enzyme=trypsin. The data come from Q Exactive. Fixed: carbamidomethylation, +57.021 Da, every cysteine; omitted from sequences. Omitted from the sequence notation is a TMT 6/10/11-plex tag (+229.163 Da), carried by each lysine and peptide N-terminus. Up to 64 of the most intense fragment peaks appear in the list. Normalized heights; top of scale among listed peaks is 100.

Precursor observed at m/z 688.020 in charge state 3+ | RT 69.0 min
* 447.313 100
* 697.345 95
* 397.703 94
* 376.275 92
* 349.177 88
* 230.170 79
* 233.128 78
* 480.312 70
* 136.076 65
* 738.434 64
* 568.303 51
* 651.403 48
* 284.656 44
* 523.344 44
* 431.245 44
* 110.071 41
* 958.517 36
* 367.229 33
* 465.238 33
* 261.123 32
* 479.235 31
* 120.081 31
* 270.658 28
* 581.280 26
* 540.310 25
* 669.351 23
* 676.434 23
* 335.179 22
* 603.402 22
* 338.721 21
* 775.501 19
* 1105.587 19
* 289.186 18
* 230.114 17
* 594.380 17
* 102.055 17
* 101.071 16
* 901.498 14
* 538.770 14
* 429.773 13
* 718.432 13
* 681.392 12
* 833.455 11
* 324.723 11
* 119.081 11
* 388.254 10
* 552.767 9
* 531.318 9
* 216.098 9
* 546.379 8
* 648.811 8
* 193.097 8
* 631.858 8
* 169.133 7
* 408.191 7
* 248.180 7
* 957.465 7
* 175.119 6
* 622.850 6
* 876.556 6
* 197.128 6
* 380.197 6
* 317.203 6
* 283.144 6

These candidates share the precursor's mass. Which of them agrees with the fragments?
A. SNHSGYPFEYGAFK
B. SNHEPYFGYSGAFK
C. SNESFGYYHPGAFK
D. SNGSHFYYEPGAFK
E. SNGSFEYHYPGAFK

It is B, SNHEPYFGYSGAFK.

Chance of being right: 0.99
Marked peaks: 697.345 b4, 397.703 b5++, 376.275 y1, 349.177 b4++, 230.170 cleaved tag, 233.128 int. PY-CO, 136.076 Y immonium, 738.434 y5, 568.303 b3, 651.403 y4, 284.656 b3++, 523.344 y2, 431.245 b2, 110.071 H immonium, 958.517 y7, 261.123 int. PY, 479.235 b6++, 120.081 F immonium, 581.280 b8++, 540.310 a3, 669.351 a4, 1105.587 y8, 594.380 y3, 102.055 E immonium, 901.498 y6, 552.767 b7++, 216.098 int. SGA, 408.191 int. PYF, 957.465 b6, 317.203 b1